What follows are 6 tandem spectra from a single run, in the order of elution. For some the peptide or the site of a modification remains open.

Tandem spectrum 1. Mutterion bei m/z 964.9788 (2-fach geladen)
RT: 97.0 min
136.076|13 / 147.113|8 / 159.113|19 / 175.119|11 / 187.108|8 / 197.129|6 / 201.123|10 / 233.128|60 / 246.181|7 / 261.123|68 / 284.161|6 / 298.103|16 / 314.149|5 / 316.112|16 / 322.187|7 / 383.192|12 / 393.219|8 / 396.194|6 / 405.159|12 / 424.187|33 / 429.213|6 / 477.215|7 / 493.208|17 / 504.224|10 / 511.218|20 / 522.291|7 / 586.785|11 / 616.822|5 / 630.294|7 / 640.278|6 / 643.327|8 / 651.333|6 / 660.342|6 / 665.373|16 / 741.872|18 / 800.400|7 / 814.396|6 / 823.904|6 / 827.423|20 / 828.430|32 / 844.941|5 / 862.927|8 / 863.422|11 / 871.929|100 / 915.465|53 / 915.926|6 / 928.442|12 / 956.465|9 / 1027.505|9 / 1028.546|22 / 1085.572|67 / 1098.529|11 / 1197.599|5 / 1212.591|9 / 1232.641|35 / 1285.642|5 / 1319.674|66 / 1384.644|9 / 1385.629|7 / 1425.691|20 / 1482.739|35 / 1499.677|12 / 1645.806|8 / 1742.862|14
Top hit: SVPYYSFGLSYSK[+57.0215]AFR - leaning, 75% or something unlisted - doubtful, 25%
Peak identities: {"136.076": "immonium Y", "159.113": "a2", "175.119": "y1", "187.108": "b2", "197.129": "internal-VP", "201.123": "internal-LS", "233.128": "internal-PY-CO", "261.123": "internal-PY", "284.161": "b3", "322.187": "y2", "424.187": "internal-PYY", "429.213": "b4-H2O", "511.218": "internal-PYYS", "616.822": "y10++", "651.333": "y11-H2O++", "660.342": "y11++", "665.373": "y5", "741.872": "y12++", "814.396": "y13-H2O++", "828.430": "y6", "862.927": "y14-H2O++", "863.422": "y14-NH3++", "871.929": "y14++", "915.465": "y7", "956.465": "precursor-NH3++", "1028.546": "y8", "1085.572": "y9", "1232.641": "y10", "1319.674": "y11", "1482.739": "y12", "1645.806": "y13", "1742.862": "y14"}

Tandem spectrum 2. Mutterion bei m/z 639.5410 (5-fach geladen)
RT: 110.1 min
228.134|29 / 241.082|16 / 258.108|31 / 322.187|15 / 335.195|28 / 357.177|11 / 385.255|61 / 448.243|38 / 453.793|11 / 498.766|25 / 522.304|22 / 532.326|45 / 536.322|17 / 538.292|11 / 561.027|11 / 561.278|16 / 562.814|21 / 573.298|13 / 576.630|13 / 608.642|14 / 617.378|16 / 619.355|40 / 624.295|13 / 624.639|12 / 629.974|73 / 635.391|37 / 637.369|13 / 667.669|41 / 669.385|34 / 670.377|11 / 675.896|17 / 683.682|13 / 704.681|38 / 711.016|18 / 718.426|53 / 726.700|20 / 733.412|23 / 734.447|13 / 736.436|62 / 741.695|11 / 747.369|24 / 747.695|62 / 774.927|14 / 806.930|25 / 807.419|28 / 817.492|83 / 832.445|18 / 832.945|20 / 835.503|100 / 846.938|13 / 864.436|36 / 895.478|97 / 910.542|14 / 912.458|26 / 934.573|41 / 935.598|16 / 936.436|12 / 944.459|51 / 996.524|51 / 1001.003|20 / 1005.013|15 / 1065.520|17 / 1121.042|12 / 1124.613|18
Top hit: VTLAHLTVVQELC[+57.0215]DM[+15.9949]DLLKTPEHFPIR as its M+2 isotope - confident, 99%
Molecular formula: C142H231N37O42S2
Theoretical neutral mass: 3190.6519 Da
Intensity explained: 76%
Cleavages seen: 19 of 26
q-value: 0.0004
Organism: Nematostella vectensis
Order not fixed by the main ion series: V1-H5, P21-E22, P25-R27
Peak identities: {"228.134": "internal-VQ", "258.108": "internal-QE", "322.187": "internal-LAH", "335.195": "y5++", "357.177": "internal-VQE", "385.255": "y3", "448.243": "y7++", "498.766": "y8++", "522.304": "b5", "532.326": "y4", "538.292": "y13+++", "562.814": "y9++", "576.630": "y14+++", "617.378": "b6-H2O", "619.355": "y10++", "629.974": "y15+++", "635.391": "b6", "667.669": "y16+++", "669.385": "y5", "675.896": "y11++", "718.426": "b7-H2O", "733.412": "y12++", "736.436": "b7", "774.927": "y13-CH4SO++", "806.930": "y13++", "817.492": "b8-H2O", "832.445": "y14-CH4SO++", "832.945": "y14-CH4SO++ isotope", "835.503": "b8", "864.436": "y14++", "895.478": "y7", "912.458": "y15-CH4SO++", "934.573": "b9", "944.459": "y15++", "996.524": "y8", "1001.003": "y16++", "1065.520": "y17++", "1121.042": "y18-NH3++", "1124.613": "y9"}

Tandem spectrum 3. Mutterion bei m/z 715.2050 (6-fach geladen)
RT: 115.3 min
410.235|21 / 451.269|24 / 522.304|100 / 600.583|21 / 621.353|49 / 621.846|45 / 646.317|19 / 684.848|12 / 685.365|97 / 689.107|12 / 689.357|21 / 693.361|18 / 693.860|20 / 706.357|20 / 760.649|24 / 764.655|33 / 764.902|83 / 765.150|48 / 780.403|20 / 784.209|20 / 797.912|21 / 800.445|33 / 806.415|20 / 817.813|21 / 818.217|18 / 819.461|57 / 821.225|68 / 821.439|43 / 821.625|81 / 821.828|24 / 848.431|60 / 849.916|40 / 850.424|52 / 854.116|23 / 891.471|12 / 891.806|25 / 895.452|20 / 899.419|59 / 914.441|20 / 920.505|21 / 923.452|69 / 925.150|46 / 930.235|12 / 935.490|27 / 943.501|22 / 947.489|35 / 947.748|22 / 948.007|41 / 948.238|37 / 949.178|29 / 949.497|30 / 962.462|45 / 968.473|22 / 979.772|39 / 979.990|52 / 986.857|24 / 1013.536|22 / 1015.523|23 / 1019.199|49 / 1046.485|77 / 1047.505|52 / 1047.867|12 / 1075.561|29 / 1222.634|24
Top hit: ALGEQAVREEFPNATILRPGTVFGHEDKFLNYYAYLR as its M+1 isotope - fairly confident, 85% or something unlisted - doubtful, 15%
Molecular formula: C197H294N52O56
Theoretical neutral mass: 4284.1756 Da
Intensity explained: 25%
Cleavages seen: 13 of 36
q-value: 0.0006
Organism: Nematostella vectensis
Order not fixed by the main ion series: A1-F11, N13-A14, I16-V22, F23-H25, E26-K28, Y35-R37
Peak identities: {"451.269": "y3", "522.304": "y4", "685.365": "y5", "797.912": "y12++", "848.431": "y6", "891.471": "y22+++", "891.806": "y22+++ isotope", "925.150": "y23+++", "962.462": "y7", "968.473": "y15++", "986.857": "y25+++", "1019.199": "y26+++", "1075.561": "y8", "1222.634": "y9"}

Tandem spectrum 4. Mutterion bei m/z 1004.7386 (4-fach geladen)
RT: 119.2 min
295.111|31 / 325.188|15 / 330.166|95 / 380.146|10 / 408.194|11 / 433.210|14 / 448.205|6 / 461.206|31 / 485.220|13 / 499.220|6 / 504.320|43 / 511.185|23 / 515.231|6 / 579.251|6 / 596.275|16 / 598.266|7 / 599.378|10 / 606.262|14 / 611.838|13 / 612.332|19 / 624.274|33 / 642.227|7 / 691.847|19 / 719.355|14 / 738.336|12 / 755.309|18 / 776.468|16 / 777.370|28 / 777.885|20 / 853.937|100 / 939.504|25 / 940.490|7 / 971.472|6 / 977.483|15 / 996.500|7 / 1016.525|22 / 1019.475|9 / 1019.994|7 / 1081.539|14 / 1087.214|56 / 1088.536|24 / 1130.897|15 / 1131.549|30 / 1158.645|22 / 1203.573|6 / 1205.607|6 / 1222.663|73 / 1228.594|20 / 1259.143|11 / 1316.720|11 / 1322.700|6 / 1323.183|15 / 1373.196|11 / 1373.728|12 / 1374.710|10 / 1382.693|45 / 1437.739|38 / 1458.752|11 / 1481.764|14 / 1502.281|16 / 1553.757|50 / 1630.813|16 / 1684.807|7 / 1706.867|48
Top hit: TDIMYMPC[+57.0215]SGLTGAN[+0.9840]LKEPLDPQVC[+57.0215]PWYSGKPFLK as its M+1 isotope - fairly confident, 85% or something unlisted - doubtful, 15%
Molecular formula: C181H276N42O53S4
Theoretical neutral mass: 4013.9076 Da
Intensity explained: 58%
Cleavages seen: 16 of 34
Organism: Nematostella vectensis
Order not fixed by the main ion series: T1-I3, P7-C8, G10-T12, G13-A14, N15-E18, P19-D21, P26-Y28, S29-K31, P32-K35
Peak identities: {"295.111": "internal-MY", "325.188": "internal-PQV", "330.166": "b3", "408.194": "internal-IMY", "433.210": "a4", "461.206": "b4", "485.220": "internal-PQVC[+57.0215]", "504.320": "y4", "515.231": "internal-PC[+57.0215]SGL", "596.275": "a5", "606.262": "b5-H2O", "611.838": "y10++", "624.274": "b5", "691.847": "y11++", "719.355": "internal-PWYSGK", "755.309": "b6", "776.468": "y7", "853.937": "y14++", "1016.525": "y17++", "1203.573": "b22++", "1222.663": "y10", "1259.143": "y21++", "1323.183": "y23++", "1382.693": "y11", "1458.752": "y26++", "1481.764": "y12", "1502.281": "y27++", "1630.813": "y29++", "1706.867": "y14"}

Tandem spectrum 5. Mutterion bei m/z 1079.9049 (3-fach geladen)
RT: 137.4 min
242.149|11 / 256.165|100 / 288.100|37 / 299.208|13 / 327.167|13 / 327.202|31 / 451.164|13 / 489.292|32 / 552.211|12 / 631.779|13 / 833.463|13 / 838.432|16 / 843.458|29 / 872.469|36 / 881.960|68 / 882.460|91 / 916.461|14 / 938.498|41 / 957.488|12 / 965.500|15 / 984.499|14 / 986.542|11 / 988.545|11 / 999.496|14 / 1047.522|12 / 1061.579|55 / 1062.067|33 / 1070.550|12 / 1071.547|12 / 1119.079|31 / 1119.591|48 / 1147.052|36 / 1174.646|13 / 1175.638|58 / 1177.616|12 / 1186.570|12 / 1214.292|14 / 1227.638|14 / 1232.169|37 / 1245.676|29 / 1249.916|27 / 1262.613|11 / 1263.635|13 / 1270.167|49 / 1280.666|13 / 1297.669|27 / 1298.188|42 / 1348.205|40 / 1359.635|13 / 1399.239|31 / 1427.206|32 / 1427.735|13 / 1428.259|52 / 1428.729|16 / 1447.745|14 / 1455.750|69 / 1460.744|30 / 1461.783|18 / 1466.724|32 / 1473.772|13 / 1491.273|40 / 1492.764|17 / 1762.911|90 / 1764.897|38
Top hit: AALAGGTTMIIDFVIPAKGESLLEAYDKWR as its M+1 isotope - fairly confident, 90%
Molecular formula: C148H234N36O43S
Theoretical neutral mass: 3235.6951 Da
Intensity explained: 50%
Cleavages seen: 14 of 29
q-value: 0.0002
Organism: Nematostella vectensis
Order not fixed by the main ion series: A1-L3, G5-T7, F13-V14, P16-K18, G19-E20, S21-E24, A25-D27, K28-R30
Peak identities: {"242.149": "internal-LAG", "256.165": "b3", "299.208": "a4", "327.202": "b4", "489.292": "y3", "838.432": "y6", "881.960": "y15++", "882.460": "y15++ isotope", "938.498": "y16++", "1061.579": "y18++", "1119.079": "y19++", "1175.638": "y20++", "1232.169": "y21++", "1263.635": "y10-NH3", "1280.666": "y10", "1297.669": "y22++", "1348.205": "y23++", "1455.750": "y26++", "1466.724": "y12", "1491.273": "y27++", "1762.911": "y15"}

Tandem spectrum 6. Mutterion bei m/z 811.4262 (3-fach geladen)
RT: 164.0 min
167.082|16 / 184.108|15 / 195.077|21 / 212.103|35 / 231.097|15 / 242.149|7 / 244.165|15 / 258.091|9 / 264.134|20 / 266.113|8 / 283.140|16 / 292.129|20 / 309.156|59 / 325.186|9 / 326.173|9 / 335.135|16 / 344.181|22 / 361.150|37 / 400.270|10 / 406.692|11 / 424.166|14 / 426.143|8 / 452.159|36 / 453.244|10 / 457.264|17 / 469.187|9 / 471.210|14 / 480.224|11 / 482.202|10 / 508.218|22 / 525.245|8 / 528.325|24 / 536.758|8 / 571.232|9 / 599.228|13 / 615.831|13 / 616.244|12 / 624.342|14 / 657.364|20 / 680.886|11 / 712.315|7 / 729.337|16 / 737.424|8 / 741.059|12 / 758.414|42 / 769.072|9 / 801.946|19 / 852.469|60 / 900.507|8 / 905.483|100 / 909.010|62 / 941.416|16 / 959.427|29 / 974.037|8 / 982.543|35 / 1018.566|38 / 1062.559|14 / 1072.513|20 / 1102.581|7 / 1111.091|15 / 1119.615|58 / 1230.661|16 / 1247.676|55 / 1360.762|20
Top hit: [+26.0157]-QGPC[+57.0215]FLTELIQTIFTEQRPK - leaning, 80% or something unlisted - doubtful, 20%
Peak identities: {"184.108": "a2", "195.077": "b2-NH3", "212.103": "b2", "231.097": "internal-TE", "242.149": "internal-IQ", "244.165": "y2", "258.091": "internal-PC[+57.0215]", "292.129": "b3-NH3", "309.156": "b3", "326.173": "internal-LTE-H2O", "344.181": "internal-LTE", "400.270": "y3", "452.159": "b4-NH3", "453.244": "y7++", "457.264": "internal-LTEL", "469.187": "b4", "528.325": "y4", "599.228": "b5-NH3", "615.831": "y10-NH3++", "624.342": "y10++", "657.364": "y5", "680.886": "y11++", "712.315": "b6-NH3", "729.337": "b6", "737.424": "y12++", "741.059": "y18+++", "758.414": "y6", "801.946": "y13++", "852.469": "y14++", "905.483": "y7", "909.010": "y15++", "941.416": "b8-H2O", "959.427": "b8", "974.037": "y16-NH3++", "982.543": "y16++", "1018.566": "y8", "1062.559": "y17++", "1072.513": "b9", "1102.581": "y9-NH3", "1111.091": "y18++", "1119.615": "y9", "1247.676": "y10", "1360.762": "y11"}

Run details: Sample origin: Nematostella vectensis. Cleaved with trypsin. Instrument: Q Exactive; fragmentation: HCD.